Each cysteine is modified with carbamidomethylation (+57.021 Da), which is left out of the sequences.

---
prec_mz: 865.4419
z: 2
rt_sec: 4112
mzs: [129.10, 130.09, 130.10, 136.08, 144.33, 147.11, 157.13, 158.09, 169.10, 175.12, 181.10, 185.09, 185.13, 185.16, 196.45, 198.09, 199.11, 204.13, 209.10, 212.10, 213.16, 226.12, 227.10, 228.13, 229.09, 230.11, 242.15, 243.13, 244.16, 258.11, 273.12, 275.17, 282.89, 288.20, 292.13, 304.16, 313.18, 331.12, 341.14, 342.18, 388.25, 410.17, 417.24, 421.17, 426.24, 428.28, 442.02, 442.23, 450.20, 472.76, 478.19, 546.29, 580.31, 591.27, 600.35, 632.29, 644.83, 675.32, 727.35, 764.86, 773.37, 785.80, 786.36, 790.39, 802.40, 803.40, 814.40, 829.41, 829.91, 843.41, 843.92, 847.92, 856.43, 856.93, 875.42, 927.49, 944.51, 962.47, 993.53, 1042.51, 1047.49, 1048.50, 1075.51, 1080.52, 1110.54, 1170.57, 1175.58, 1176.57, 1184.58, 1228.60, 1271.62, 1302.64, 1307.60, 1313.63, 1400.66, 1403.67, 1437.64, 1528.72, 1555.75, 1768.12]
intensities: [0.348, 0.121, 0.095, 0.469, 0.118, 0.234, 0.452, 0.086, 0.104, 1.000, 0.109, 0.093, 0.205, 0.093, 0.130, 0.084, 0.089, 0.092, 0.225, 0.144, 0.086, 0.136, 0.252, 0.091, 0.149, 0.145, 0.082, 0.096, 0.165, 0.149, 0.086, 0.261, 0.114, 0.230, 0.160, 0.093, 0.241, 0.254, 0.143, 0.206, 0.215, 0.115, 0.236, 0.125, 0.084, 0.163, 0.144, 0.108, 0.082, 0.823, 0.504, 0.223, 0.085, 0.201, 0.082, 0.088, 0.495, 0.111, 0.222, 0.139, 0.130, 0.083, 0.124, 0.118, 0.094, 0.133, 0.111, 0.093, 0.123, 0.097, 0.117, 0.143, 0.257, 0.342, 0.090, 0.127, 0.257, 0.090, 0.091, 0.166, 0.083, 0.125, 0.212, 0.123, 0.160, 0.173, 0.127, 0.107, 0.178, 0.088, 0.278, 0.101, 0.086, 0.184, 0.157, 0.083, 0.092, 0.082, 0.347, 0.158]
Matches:
  ALQETQDLREELER, 0.99
Mods: none; Precursor error: +2.9 ppm; Intensity explained: 45%; From protein: Myosin-10-like (myh14, A0A671X9Y8); Location: 1551-1564; Order taken from the database: T5-D7, L8-R9
Peak annotations: y1 (175.12), y7²⁺ (472.76), y10²⁺ (644.83), a2 (157.13), b13 (1555.75), parent-NH3²⁺ (856.93), y10-NH3 (1271.62), parent-H2O²⁺ (856.43), y7 (944.51), b3 (313.18), y3 (417.24), y4 (546.29), b2 (185.13), b11 (1313.63), b10 (1184.58), y9-NH3 (1170.57), y8-NH3 (1042.51), y11-NH3 (1400.66), internal QE (258.11), internal TQ (230.11), internal TQ-H2O (212.10), y12-NH3²⁺ (764.86), y12²⁺ (773.37), y7-NH3 (927.49), b7 (786.36), y13²⁺ (829.91), y5 (675.32), y6-NH3 (814.40), b4 (442.23), internal EL (243.13), y2 (304.16), y1-NH3 (158.09), y12-NH3 (1528.72), internal LQ (242.15)

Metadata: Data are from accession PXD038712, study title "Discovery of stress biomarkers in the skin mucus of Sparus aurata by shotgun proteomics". The biological source of the sample is Sparus aurata. The digest was prepared with trypsin. Analysis was carried out on Q Exactive.